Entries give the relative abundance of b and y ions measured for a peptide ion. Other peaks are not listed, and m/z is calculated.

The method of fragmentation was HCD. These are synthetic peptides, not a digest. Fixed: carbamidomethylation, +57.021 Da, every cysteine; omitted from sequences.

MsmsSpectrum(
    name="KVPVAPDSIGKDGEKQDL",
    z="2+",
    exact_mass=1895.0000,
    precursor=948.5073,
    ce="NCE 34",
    mz=[834.926,736.865,1401.686,701.346,989.490,503.282,1189.606,689.346,228.171,1472.723,495.329,804.373,375.187,884.460,932.468,1102.574,1304.633,132.102,424.292,632.325,652.820,882.960,325.223,595.307,707.409,247.129],
    intensity=[1000,540,526,487,474,237,237,211,171,158,145,145,118,92,92,92,79,53,53,53,53,53,39,39,39,26],
    label=["y16++","y14++","y13","y13++","y9","y4","y11","y6","b2","y14","b5","y7","y3","y17++","y8","y10","y12","y1","b4","y5","y12++","b17++","b3","y11++","b7","y2"]
)

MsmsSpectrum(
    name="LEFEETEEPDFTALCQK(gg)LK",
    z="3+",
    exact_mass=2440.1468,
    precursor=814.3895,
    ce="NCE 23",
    mz=[1100.017,961.962,243.134,717.874,897.441,1026.483,790.424,903.508,1434.741,974.545,782.395,519.245,846.917,390.202,1075.593,147.113,648.288,1007.420,630.393,878.378,538.300,487.776],
    intensity=[1000,610,570,500,500,360,250,230,190,180,170,160,160,150,140,120,90,90,80,80,60,50],
    label=["y17++","y15++","b2","y11++","y14++","y16++","y5","y6","y11","y7","y12++","b4","y13++","b3","y8","y1","b5","b8","y4","b7","y8++","y7++"]
)

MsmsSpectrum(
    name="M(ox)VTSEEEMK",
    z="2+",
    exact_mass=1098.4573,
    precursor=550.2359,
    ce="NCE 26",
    mz=[853.361,247.111,752.313,348.159,278.153,952.429,147.113,536.238,665.281,407.196,427.184,822.319],
    intensity=[1000,360,240,90,80,80,50,50,40,20,20,20],
    label=["y7","b2","y6","b3","y2","y8","y1","y4","y5","y3","y7++","b7"]
)

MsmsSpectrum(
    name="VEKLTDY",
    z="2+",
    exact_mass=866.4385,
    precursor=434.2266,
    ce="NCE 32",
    mz=[182.081,639.335,768.377,297.108,229.118,470.297,398.156,686.372,511.240,357.213,571.345,343.690],
    intensity=[1000,740,640,400,280,240,170,160,130,100,60,50],
    label=["y1","y5","y6","y2","b2","b4","y3","b6","y4","b3","b5","b6++"]
)

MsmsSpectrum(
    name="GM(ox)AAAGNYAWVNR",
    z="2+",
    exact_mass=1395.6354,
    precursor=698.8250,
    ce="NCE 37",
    mz=[205.064,276.101,979.474,1050.512,1121.549,645.347,1192.586,574.310,388.230,808.410,175.119,289.162,922.453,347.138,418.175],
    intensity=[1000,830,800,800,390,370,370,350,260,260,250,220,170,160,40],
    label=["b2","b3","y8","y9","y10","y5","y11","y4","y3","y6","y1","y2","y7","b4","b5"]
)

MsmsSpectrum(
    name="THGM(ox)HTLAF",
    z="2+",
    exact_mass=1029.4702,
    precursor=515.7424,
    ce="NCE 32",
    mz=[341.142,239.114,397.684,433.203,166.086,237.123,290.618,681.277,580.230,443.171,792.371,222.089,465.219,794.361,865.398,588.314,296.135,350.207],
    intensity=[1000,460,410,360,320,260,180,160,150,130,100,90,70,70,70,40,30,20],
    label=["b6++","b2","b7++","b8++","y1","y2","b5++","b6","b5","b4","y7","b4++","y8++","b7","b8","y5","b3","y3"]
)

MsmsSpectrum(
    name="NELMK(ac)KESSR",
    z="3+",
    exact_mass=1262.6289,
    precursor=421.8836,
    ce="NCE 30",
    mz=[454.237,388.717,606.321,510.779,478.226,349.183,776.426,244.093,175.119,575.300,262.151,303.664,907.467,357.177,393.713,786.418],
    intensity=[1000,610,510,470,450,290,270,170,100,80,70,70,70,40,30,10],
    label=["y7++","y6++","y5","y8++","y4","y3","y6","b2","y1","y9++","y2","y5++","y7","b3","b6++","b6"]
)

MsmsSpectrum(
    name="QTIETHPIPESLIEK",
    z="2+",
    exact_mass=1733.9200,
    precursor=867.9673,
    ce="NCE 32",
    mz=[1025.588,815.451,276.155,147.113,1162.647,389.239,230.114,589.356,710.347,920.484,928.535,1263.694,1346.695,1392.737,753.414,472.240,502.324,581.827,343.198,573.288,617.309,696.872,1233.611,1459.779,1505.821,803.938,807.400,1588.822,632.351,1146.579,718.398,794.914],
    intensity=[1000,840,360,270,210,200,180,180,180,180,120,120,110,100,90,70,70,70,50,50,50,50,50,50,50,40,40,40,30,30,20,20],
    label=["y9","y7","y2","y1","y10","y3","b2","y5","b6","b8","y8","y11","b12","y12","y13++","b4","y4","y10++","b3","b5","b11++","y12++","b11","b13","y13","y14++","b7","b14","y11++","b10","y6","b14++"]
)

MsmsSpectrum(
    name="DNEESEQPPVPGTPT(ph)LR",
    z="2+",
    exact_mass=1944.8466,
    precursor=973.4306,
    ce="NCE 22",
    mz=[821.392,1114.566,1125.469,832.296,566.270,704.237,488.162,1380.591,175.119,575.194,929.348,288.203,557.786,1242.624],
    intensity=[1000,750,460,420,100,90,80,50,40,40,40,30,30,30],
    label=["y7","y10","b10","b7","y4","b6","b4","b13","y1","b5","b8","y2","y10++","y11"]
)

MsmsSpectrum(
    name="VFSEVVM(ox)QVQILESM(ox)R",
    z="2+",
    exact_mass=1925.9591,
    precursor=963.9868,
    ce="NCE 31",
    mz=[892.456,463.219,651.313,538.229,991.524,409.186,1266.618,1119.583,562.287,764.397,247.144,1365.687,936.450,334.176,175.119,661.356,1035.518,322.154,808.391,1464.755,1163.577,633.813,683.347,1276.661],
    intensity=[1000,790,770,720,600,550,550,520,510,510,450,410,230,210,180,180,140,90,90,80,60,30,30,30],
    label=["y7","b4","y5","y4","y8","y3","y10","y9","b5","y6","b2","y11","b8","b3","y1","b6","b9","y2","b7","y12","b10","y10++","y11++","b11"]
)